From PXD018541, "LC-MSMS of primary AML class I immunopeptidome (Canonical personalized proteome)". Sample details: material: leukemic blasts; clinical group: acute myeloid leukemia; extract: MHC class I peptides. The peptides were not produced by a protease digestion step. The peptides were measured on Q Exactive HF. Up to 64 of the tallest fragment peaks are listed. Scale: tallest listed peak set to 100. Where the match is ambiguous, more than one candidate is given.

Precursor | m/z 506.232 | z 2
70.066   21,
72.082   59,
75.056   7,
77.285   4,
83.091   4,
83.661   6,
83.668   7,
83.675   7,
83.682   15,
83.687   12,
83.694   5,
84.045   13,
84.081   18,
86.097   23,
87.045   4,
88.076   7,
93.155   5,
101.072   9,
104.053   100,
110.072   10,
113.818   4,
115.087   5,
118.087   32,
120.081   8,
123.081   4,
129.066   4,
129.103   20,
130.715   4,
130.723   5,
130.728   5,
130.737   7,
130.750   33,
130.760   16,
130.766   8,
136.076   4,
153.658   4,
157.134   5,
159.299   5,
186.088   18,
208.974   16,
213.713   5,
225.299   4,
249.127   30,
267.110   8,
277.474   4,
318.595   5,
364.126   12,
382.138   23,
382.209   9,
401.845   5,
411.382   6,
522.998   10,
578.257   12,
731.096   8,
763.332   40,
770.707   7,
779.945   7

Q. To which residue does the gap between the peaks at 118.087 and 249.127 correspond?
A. The spacing of 131.040 matches methionine (M), whose residue mass is 131.040.

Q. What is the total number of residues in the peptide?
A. Residue count: 9.

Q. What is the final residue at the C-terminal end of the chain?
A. Valine (V).

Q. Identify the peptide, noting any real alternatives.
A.
- EHDPVGQMV (98%)

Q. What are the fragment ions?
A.
y1	118.087
y2	249.127
b2	267.110
b3	382.138
b5	578.257
b7	763.332
b3-H2O	364.126
int. GQ	186.088
int. PVGQ	382.209
Imm-P	70.066
Imm-V	72.082
Imm-E-H2O	84.045
Imm-Q	101.072
Imm-M	104.053
Imm-H	110.072

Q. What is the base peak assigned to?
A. m/z: 104.053 | Ion: Imm-M | Description: the immonium ion of methionine

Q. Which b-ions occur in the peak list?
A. b2, b3, b5 and b7.

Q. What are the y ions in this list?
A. y1 and y2.